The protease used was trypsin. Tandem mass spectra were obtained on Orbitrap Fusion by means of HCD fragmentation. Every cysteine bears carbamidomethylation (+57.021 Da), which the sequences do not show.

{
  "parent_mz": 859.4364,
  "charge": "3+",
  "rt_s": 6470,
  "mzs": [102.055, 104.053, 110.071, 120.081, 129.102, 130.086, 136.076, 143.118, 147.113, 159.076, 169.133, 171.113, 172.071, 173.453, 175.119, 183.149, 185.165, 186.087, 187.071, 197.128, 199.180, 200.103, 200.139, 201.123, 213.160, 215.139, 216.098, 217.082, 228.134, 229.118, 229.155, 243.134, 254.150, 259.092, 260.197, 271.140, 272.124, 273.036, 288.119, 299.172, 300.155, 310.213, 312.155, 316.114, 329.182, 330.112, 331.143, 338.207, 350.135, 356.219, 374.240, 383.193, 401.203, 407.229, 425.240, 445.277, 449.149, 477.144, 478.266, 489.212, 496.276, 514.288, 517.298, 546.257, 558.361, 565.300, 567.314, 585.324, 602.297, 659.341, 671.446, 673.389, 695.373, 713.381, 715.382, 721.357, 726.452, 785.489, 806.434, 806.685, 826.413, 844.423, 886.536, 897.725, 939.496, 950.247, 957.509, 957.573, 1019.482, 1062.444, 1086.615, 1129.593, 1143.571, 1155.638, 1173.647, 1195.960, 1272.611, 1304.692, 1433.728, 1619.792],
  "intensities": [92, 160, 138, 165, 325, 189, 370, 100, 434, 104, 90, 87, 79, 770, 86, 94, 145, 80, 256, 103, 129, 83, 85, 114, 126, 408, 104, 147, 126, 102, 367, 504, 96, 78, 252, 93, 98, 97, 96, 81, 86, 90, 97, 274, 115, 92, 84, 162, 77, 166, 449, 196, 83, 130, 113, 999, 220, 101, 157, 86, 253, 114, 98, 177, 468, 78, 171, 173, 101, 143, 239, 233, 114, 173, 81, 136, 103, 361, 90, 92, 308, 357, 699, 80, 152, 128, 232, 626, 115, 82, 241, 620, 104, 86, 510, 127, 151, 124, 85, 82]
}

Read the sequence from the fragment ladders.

Precursor: m/z 859.4364; charge: 3+; neutral mass: 2575.287 Da.

Reading from the C-terminal end, the y series starts at water plus a proton (19.018):
y1 147.113: +128.095 = K
y2 260.197: +113.084 = L/I
y3 374.240: +114.043 = N
y4 445.277: +71.037 = A
y5 558.361: +113.084 = L/I
y6 671.446: +113.085 = L/I
y7 785.489: +114.043 = N
y8 886.536: +101.047 = T
y9 957.573: +71.037 = A
y10 1086.615: +129.042 = E
y11 1173.647: +87.032 = S
y12 1304.692: +131.045 = M
y13 1433.728: +129.036 = E
y ion 1619.792: +186.064 = perhaps W, or A + D, or E + G (order unknown)
MH+ minus the last y ion: 956.50 = a stretch of undetermined residues

b ladder (N-terminus first), start = proton (1.007):
b2 243.134: +242.127 = perhaps E + L/I, or K + N (order unknown)
b3 356.219: +113.085 = L/I
b5 514.288: +158.069 = perhaps A + S, or G + T (order unknown)
b6 585.324: +71.036 = A
b7 713.381: +128.057 = Q
b8 844.423: +131.042 = M
b9 957.509: +113.086 = L/I
b ion 1143.571: +186.062 = perhaps W, or A + D, or E + G (order unknown)
b ion 1272.611: +129.040 = E

Putting the steps together: <gap 242.127>L<gap 158.069>AQML<gap 186.062>EMSEATNLLANLK. This is not a full sequence. Leu and Ile weigh the same, so both are written L.

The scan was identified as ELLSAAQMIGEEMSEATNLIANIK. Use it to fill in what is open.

EL accounts for the 242.127 gap (calc. 242.127).
SA accounts for the 158.069 gap (calc. 158.069).
GE accounts for the 186.062 gap (calc. 186.064).
Whole peptide: calculated 2575.287 Da, measured 2575.287.

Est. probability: 99%
Peak annotations:
445.277  y(4)
886.536  y(8)
957.573  y(9)
1173.647  y(11)
243.134  b(2)
558.361  y(5)
374.240  y(3)
147.113  y(1)
215.139  a(2)
785.489  y(7)
844.423  b(8)
129.102  y(1)-H2O
826.413  b(8)-H2O
316.114  internal GEE
187.071  internal GE
496.276  b(5)-H2O
260.197  y(2)
1086.615  y(10)
671.446  y(6)
957.509  b(9)
130.086  y(1)-NH3
713.381  b(7)
585.324  b(6)
567.314  b(6)-H2O
356.219  b(3)
338.207  b(3)-H2O
104.053  imm M
939.496  b(9)-H2O
1272.611  b(12)
217.082  internal SE
228.134  internal NL
1304.692  y(12)
329.182  internal TNL
201.123  internal LS
695.373  b(7)-H2O
514.288  b(5)
425.240  b(4)-H2O
216.098  internal TN
159.076  internal SA
1143.571  b(11)
143.118  internal IG-CO
288.119  internal SEA
271.140  internal AAQ
102.055  a(1)
171.113  internal IG
300.155  internal IGE
1155.638  y(11)-H2O
200.139  internal NL-CO
1433.728  y(13)
331.143  internal AQM
200.103  internal AQ
1619.792  y(15)
299.172  internal IAN
186.087  internal AN
259.092  internal EE